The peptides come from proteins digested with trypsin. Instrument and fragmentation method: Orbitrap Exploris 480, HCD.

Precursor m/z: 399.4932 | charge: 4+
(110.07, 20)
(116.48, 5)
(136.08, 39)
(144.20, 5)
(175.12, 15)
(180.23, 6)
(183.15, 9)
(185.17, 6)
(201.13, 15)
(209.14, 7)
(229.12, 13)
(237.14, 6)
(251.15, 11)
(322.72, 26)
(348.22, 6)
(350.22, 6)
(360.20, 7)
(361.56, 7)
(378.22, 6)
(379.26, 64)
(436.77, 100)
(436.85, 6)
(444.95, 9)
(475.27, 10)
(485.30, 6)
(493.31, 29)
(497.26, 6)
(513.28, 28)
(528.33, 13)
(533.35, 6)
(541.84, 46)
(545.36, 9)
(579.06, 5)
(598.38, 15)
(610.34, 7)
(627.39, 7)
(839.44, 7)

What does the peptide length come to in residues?
A total of 13 residues.

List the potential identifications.
YVHLPLDLVTLRR
Assignment confidence: very high, 99%

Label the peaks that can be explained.
175.12 y1, 545.36 y4, 322.72 y5^2, 379.26 y6^2, 436.77 y7^2, 493.31 y8^2, 541.84 y9^2, 361.56 y9^3, 598.38 y10^2, 444.95 y11^3, 513.28 b4, 610.34 b5, 528.33 y4-NH3, 627.39 y5-NH3, 201.13 internal VT, 209.14 internal VH-CO, 229.12 internal LD, 237.14 internal VH, 251.15 internal HL, 110.07 H immonium, 136.08 Y immonium